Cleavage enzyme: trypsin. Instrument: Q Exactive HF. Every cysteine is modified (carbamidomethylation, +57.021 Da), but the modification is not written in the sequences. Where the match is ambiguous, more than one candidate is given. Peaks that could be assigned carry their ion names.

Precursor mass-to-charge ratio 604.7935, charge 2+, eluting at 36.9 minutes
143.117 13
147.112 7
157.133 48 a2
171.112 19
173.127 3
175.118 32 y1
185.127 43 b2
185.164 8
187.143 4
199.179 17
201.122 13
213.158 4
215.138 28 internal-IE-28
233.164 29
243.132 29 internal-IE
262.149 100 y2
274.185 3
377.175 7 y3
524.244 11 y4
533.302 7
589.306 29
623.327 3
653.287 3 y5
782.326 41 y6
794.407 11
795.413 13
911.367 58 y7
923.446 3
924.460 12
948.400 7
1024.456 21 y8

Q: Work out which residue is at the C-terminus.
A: Arginine [R].

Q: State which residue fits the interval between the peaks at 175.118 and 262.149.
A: Peak-to-peak difference 87.031; matches serine (S), residue mass 87.032.

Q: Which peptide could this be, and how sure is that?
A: ALIEEEFDSR
Est. probability: 99%
Competing matches: -

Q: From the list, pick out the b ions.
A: b2.